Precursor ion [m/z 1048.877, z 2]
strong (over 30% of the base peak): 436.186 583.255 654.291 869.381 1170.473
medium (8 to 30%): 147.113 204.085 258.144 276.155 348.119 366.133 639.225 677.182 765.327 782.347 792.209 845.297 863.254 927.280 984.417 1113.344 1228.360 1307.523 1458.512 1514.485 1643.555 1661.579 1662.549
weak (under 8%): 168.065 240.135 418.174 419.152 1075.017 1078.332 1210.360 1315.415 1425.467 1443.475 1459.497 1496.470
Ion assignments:
  147.113 y1
  276.155 y2
  436.186 y3
  583.255 y4
  654.291 y5
  782.347 y6
  869.381 y7
  984.417 y8
  1170.473 y10
  1307.523 y11
  1458.512 y12
  366.133 b3
  639.225 b6
  927.280 b8
  1113.344 b10
  1228.360 b11
  1315.415 b12
  1443.475 b13
  1514.485 b14
  1661.579 b15
  258.144 y2-H2O
  418.174 y3-H2O
  765.327 y6-NH3
  348.119 b3-H2O
  419.152 b4-H2O
  1210.360 b11-H2O
  1425.467 b13-H2O
  1496.470 b14-H2O
  1643.555 b15-H2O
First choice: YSDASDC(triox)HGEDSQAFC(cam)EK
Confidence in the match: probable, 90%
PTMs: trioxidation on C7 and carbamidomethylation on C16 | Molecular formula: C82H117N23O38S2 | Intensity explained: 88% | Backbone bonds with an ion: 12 of 17 | Species: Homo sapiens | Stretches of unproven order: Y1-D3, A4-D6, G9-E10

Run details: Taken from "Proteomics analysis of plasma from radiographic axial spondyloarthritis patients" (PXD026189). Organism of origin: Homo sapiens. Recorded for this sample: material: depleted plasma; treatment: adalimumab; clinical group: axial spondyloarthritis, non-responder. Protease used: trypsin. Instrument | Q Exactive HF.